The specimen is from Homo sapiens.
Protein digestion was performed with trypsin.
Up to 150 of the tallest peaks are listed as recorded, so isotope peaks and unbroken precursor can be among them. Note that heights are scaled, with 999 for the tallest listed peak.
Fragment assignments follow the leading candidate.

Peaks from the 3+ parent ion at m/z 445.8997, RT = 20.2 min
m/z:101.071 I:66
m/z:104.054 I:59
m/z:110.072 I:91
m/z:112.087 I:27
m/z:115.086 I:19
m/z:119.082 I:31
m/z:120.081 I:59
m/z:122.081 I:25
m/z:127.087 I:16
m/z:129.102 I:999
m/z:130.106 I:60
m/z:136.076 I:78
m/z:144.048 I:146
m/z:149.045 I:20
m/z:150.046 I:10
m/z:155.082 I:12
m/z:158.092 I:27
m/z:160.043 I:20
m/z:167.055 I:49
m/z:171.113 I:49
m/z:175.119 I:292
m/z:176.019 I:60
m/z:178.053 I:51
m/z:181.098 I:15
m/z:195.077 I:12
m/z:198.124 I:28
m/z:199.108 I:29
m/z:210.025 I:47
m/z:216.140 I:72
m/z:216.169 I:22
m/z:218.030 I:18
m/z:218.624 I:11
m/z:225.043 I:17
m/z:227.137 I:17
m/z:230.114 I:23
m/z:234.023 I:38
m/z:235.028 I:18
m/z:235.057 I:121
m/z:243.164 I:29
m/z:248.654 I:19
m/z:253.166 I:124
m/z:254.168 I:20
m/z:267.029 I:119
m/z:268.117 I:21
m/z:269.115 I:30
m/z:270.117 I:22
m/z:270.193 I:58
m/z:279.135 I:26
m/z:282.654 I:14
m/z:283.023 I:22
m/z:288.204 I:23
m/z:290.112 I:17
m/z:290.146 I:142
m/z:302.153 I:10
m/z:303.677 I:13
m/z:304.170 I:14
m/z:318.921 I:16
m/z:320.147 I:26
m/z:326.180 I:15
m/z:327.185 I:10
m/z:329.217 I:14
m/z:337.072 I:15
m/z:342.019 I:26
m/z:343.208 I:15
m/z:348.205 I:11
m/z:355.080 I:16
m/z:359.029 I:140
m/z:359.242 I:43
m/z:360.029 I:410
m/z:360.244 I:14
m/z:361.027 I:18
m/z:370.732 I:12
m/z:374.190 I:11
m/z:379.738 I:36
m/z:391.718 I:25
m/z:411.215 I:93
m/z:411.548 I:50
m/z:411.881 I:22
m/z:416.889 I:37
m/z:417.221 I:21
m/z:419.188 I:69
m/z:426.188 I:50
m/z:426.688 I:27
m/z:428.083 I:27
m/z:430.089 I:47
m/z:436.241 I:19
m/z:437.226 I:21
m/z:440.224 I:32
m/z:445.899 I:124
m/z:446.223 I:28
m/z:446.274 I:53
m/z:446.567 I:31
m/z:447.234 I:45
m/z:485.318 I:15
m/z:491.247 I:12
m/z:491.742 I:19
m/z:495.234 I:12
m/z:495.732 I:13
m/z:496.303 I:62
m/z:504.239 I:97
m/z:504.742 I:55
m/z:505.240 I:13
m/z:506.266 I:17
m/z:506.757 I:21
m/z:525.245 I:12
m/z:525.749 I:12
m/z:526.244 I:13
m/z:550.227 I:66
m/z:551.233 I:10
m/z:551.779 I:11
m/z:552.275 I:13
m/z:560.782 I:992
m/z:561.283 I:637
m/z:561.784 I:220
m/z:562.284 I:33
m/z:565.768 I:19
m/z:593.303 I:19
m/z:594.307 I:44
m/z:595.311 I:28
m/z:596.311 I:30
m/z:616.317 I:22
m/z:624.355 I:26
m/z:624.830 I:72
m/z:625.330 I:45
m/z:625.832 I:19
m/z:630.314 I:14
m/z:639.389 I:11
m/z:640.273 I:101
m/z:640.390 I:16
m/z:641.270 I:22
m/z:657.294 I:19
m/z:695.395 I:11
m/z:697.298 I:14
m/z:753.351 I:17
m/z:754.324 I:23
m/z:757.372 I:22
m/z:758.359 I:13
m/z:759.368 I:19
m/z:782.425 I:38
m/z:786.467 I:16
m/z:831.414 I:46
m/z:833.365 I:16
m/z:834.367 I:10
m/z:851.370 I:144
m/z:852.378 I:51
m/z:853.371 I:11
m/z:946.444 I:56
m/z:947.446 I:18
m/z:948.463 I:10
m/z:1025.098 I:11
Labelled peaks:
- 175.12: y1+ +R
- 290.15: y2+ +D
- 419.19: y3+ +E
- 550.23: y4+ +M
- 697.30: y5+ +F
- 754.32: y6+ +G
- 851.37: y7+ +P
- 426.19: y7++
- 504.24: y8++ +R
- 560.78: y9++ +L
- 374.19: y9+++
- 624.83: y10++ +K
- 416.89: y10+++
- 329.22: b3+ +SKL
- 485.32: b4+ +R
- 243.16: b4++
- 639.39: b6+ +PG
- 786.47: b7+ +F
- 158.09: y1-NH3+
- 833.37: y7-H2O+
- 495.23: y8-H2O++
- 495.73: y8-NH3++
- 551.78: y9-H2O++
- 552.28: y9-NH3++
- 616.32: y10-NH3++
- 198.12: b2-H2O+
- 199.11: b2-NH3+
- 440.22: precursor-NH3+++
- 445.90: precursor+++
- 302.15: internal PGF
- 104.05: immonium M
- 112.09: immonium R-NH3
- 120.08: immonium F
- 417.22: y10+++ isotope
- 426.69: y7++ isotope
- 504.74: y8++ isotope
- 505.24: y8++ 2nd isotope
- 551.23: y4+ isotope
- 561.28: y9++ isotope
- 561.78: y9++ 2nd isotope
- 562.28: y9++ 3rd isotope
- 625.33: y10++ isotope
- 625.83: y10++ 2nd isotope
- 834.37: y7-H2O+ isotope
- 852.38: y7+ isotope
Top hit: SKLRPGFMEDR (99%)
PTMs: none; Chemical formula: C57H94N18O17S; Theoretical neutral mass: 1334.6765 Da; Cleavages seen: 10 of 10; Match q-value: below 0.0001; From protein: DBIRD complex subunit ZNF326 (ZNF326, Q5BKZ1); Precursor neutral mass: 1334.677 Da; Order not fixed by the main ion series: none
Likely also present: QQREDITQSAQHALR, charge 4, m/z 445.98; its peaks: y2+ 288.20, y3+ 359.24, y4+ 496.30, y5+ 624.36, b5+ 657.29, y6+ 695.40, y7+ 782.43